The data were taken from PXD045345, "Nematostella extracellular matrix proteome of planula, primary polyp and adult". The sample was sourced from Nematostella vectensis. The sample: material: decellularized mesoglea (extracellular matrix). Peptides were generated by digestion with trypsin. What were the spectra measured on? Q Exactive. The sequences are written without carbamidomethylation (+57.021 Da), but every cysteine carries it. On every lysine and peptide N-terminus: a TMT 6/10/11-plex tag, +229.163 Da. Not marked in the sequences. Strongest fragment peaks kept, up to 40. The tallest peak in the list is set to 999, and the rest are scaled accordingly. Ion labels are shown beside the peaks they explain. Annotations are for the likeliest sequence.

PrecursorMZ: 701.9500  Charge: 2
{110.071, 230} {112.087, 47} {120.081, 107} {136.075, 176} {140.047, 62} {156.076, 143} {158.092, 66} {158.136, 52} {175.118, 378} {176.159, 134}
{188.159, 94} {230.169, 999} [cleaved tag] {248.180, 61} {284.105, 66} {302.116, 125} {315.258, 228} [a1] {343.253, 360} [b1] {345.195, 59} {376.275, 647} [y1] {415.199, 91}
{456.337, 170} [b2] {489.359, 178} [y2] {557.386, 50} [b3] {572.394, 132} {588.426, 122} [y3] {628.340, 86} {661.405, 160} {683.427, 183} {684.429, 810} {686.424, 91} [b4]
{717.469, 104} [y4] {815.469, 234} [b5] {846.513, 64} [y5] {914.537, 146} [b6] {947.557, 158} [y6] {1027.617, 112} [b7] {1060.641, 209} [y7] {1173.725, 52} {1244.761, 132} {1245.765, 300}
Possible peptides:
1. ILTEEVIK (almost certain, 99%)
Mods: only the fixed ones | Calculated monoisotopic mass: 1401.8849 Da | Cleavages seen: 7 of 7 | Species: Nematostella vectensis | Precursor neutral mass: 1401.885 Da | Order taken from the database: none